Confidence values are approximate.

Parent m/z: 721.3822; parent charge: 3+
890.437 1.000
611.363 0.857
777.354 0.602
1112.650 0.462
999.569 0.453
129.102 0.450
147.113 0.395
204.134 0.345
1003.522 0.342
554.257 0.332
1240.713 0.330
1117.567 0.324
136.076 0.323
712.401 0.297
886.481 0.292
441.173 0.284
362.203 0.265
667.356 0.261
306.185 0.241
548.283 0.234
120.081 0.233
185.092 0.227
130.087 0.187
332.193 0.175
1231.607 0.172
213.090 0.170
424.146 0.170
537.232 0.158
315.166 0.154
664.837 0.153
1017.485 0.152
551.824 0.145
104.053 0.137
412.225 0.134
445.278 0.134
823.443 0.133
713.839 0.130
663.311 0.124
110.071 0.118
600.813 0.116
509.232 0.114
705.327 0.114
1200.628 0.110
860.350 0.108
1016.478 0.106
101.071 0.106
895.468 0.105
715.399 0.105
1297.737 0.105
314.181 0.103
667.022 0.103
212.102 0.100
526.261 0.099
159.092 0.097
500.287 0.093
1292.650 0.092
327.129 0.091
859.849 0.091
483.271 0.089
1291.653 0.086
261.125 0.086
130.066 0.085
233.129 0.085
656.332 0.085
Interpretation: YPLAVRPFYTMPDPRNPK (60%)
Fragment annotation: immonium M = 104.053; immonium F = 120.081; y1-H2O+ = 129.102; y1-NH3+ = 130.087; immonium Y = 136.076; y1+ = 147.113; a2+ = 233.129; b2+ = 261.125; y5++ = 306.185; y7++ = 412.225; y5+ = 611.363; y17+++ = 667.022; y7+ = 823.443
Probably mixed in: DPNNLLNDWSQK, 2+, precursor 722.35. Ions: b3+ = 327.129; y3+ = 362.203; b4+ = 441.173; y4+ = 548.283; b5+ = 554.257; y5+ = 663.311; y6+ = 777.354; y7+ = 890.437; y8+ = 1003.522; y9+ = 1117.567; y10+ = 1231.607

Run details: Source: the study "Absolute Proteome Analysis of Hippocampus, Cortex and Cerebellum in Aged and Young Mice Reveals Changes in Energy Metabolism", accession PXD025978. Sample organism: Mus musculus. Recorded for this sample: strain: C57BL/10J; extract: SDS lysate, MED FASP LysC and trypsin digest. The protease used was trypsin. Spectra were acquired by HCD fragmentation; the instrument was Q Exactive HF.